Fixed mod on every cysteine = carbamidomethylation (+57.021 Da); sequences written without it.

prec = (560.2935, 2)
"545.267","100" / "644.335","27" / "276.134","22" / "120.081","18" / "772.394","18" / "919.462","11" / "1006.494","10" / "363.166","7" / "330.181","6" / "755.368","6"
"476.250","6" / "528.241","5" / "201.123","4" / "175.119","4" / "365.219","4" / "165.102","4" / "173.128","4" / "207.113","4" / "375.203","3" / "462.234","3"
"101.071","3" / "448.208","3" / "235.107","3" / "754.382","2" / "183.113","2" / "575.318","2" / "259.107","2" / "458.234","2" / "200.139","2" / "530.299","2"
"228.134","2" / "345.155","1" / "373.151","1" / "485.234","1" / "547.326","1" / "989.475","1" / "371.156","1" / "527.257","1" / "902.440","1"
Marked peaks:
101.071: immonium Q
120.081: immonium F
173.128: a2
175.119: y1
183.113: b2-H2O
200.139: internal QV-CO
201.123: b2
207.113: internal SF-CO
228.134: internal QV
235.107: internal SF
276.134: internal FQ
330.181: b3-H2O
345.155: internal SFQ-H2O
363.166: internal SFQ
371.156: internal PGSE
375.203: internal FQV
462.234: internal SFQV
476.250: b4
527.257: y5-H2O
528.241: y5-NH3
545.267: y5
547.326: a5
575.318: b5
644.335: y6
754.382: y7-H2O
755.368: y7-NH3
772.394: y7
902.440: y8-NH3
919.462: y8
989.475: y9-NH3
1006.494: y9
ID: LSFQVPGSER, very high
Mods: none
Order not fixed by the main ion series: P6-E9

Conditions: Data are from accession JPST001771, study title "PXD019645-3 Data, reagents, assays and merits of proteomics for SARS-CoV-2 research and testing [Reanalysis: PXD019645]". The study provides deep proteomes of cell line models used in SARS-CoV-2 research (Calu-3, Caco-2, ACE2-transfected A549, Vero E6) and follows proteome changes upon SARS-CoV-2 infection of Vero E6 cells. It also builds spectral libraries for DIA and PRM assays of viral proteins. Sample conditions: material: cells. Proteins were subjected to digestion with trypsin. These spectra were measured on Orbitrap Fusion Lumos.